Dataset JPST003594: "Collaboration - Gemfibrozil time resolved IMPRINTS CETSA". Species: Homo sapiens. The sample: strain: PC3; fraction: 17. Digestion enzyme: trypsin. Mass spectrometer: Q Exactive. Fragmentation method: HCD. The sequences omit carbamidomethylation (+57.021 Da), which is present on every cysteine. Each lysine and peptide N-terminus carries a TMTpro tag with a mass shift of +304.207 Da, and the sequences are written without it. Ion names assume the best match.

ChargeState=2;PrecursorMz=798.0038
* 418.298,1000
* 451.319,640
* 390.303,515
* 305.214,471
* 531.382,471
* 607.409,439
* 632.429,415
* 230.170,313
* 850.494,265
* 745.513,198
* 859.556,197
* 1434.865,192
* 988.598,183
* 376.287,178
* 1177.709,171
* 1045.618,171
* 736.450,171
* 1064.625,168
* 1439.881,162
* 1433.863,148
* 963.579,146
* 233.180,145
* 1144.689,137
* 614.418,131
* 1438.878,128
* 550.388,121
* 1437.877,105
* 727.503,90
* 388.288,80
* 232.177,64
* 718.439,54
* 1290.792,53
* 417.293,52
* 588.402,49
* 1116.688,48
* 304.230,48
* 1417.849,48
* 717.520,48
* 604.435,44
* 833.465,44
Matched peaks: 305.214 = cleaved tag; 390.303 = a1; 418.298 = b1; 451.319 = y1; 531.382 = b2; 550.388 = y2; 604.435 = a3; 607.409 = y3; 614.418 = b3-H2O; 632.429 = b3; 717.520 = a4; 718.439 = y4-H2O; 727.503 = b4-H2O; 736.450 = y4; 745.513 = b4; 833.465 = y5-NH3; 850.494 = y5; 859.556 = b5; 963.579 = y6; 988.598 = b6; 1045.618 = b7; 1064.625 = y7; 1116.688 = a8; 1144.689 = b8; 1177.709 = y8
Sequences that fit:
  ILTLNEGVK [99%]
PTMs: only the fixed ones
Bonds covered: 8 of 8
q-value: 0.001
Cleavage: one end was not made by the enzyme
Order not shown by the fragments: none